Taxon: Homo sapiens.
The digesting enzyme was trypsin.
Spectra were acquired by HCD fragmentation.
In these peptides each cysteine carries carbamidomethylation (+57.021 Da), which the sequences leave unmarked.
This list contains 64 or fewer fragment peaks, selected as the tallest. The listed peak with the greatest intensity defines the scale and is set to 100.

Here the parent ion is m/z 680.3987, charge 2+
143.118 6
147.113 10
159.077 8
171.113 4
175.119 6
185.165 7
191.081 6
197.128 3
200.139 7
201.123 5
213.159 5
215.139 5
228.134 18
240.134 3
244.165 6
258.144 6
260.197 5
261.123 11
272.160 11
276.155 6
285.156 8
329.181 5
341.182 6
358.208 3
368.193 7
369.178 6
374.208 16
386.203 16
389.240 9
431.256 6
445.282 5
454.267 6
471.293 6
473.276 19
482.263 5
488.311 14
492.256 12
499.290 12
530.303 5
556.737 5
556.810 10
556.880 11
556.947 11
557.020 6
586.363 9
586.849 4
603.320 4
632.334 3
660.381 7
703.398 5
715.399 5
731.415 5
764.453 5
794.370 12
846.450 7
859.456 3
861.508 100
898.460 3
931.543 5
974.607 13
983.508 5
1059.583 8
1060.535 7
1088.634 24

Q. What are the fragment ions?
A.
143.118	int. GI-28
147.113	y1
159.077	b2
171.113	int. GI
185.165	int. IV-28
200.139	int. IN-28
213.159	int. IV
228.134	int. IN
244.165	a3
258.144	y2-18
261.123	int. PY
272.160	b3
276.155	y2
285.156	int. GIN
358.208	a4
368.193	b4-18
369.178	b4-17
374.208	int. LPY
386.203	b4
389.240	y3
431.256	y7(2+)
471.293	a5
473.276	int. PYIV
482.263	b5-17
488.311	y4
499.290	b5
586.363	int. PYIVI
715.399	int. PYIVIE
764.453	y6
861.508	y7
1088.634	y9

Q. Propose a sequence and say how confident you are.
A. TGINLPYIVIEK
Est. probability: 99%
Lower-ranked matches: none found